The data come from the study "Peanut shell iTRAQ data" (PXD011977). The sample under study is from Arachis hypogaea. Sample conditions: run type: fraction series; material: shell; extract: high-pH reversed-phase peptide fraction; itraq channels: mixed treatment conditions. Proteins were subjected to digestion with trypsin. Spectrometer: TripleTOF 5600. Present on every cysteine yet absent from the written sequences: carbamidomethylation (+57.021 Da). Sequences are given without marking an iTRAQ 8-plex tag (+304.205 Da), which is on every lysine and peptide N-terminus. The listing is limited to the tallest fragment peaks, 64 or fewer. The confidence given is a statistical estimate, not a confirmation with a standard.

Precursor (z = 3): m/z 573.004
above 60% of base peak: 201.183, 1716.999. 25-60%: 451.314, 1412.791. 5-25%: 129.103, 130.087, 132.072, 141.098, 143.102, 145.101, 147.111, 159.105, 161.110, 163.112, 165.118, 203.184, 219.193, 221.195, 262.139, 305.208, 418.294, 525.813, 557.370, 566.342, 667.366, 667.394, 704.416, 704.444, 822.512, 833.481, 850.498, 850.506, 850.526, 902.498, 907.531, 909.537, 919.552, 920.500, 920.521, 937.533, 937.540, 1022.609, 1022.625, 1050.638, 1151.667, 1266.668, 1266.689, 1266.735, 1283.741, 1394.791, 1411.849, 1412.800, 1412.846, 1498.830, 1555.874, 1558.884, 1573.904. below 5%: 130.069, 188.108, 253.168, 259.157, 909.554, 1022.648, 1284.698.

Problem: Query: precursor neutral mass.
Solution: That works out to 1715.990 Da: (m/z − 1.00728) × 3.

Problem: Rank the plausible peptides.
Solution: IRFESLTDK [99%]

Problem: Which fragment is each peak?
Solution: tag ion 305.21 | b1 418.29 | y1 451.31 | b6^2 525.81 | b2-NH3 557.37 | y2 566.34 | y3 667.39 | b3-NH3 704.44 | a4 822.51 | b4-NH3 833.48 | b4 850.51 | a5 909.54 | b5-NH3 920.52 | b5 937.54 | a6 1022.63 | b6 1050.64 | b7 1151.67 | b8 1266.69 | precursor 1717.00

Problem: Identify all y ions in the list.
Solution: y1, y2 and y3.

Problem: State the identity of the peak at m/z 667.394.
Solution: The annotation at m/z 667.394 is y3, which stands for the last 3 residues (TDK), charge 1+.

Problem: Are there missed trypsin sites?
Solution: 1, on the C-terminal side of R2.

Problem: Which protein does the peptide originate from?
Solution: Histidine kinase/HSP90-like ATPase domain-containing protein (Ahy_A07g031110, A0A445C2X2), residues 46 to 54; number of other genes with the same peptide: 7.